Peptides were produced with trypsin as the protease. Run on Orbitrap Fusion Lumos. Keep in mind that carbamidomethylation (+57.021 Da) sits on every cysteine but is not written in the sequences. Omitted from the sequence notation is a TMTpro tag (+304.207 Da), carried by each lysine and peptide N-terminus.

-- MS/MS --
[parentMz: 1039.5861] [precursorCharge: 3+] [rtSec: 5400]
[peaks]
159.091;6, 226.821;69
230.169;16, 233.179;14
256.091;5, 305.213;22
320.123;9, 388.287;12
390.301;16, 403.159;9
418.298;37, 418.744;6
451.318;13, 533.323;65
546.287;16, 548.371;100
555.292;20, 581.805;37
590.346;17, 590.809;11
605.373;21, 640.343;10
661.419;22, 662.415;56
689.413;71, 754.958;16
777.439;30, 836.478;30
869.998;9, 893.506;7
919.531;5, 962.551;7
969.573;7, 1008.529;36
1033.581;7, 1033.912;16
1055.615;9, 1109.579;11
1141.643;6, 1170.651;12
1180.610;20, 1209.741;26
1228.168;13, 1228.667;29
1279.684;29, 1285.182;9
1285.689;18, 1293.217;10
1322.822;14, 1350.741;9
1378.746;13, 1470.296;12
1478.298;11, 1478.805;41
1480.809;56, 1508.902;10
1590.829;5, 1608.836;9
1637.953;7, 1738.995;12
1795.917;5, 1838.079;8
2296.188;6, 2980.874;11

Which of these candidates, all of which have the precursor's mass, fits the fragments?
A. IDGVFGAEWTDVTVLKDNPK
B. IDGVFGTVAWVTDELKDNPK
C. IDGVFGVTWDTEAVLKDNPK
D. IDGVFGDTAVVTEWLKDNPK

Pick D, IDGVFGDTAVVTEWLKDNPK. Matches (b and y ions) = 19 for A, 17 for B, 19 for C and 29 for D.

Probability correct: 99%
Annotated peaks:
548.371 y2
689.413 b4
533.323 b2
662.415 y3
418.298 b1
1008.529 b7
836.478 b5
777.439 y4
1228.667 b17++ isotope
1279.684 b10
1209.741 y5
305.213 whole tag
661.419 a4
605.373 y5++
1180.610 b9
1285.689 b18++ isotope
590.346 b3
1033.912 p-NH3+++
390.301 a1
754.958 y7++
1322.822 y6
1378.746 b11
1228.168 b17++
451.318 y1
1738.995 y9
1170.651 b16++
1109.579 b8
1508.902 y7
1608.836 b13
1285.182 b18++
869.998 y9++
320.123 internal-FGD
1838.079 y10
1637.953 y8
1033.581 p-H2O+++
893.506 b6
159.091 imm W
1590.829 b13-H2O
919.531 y10++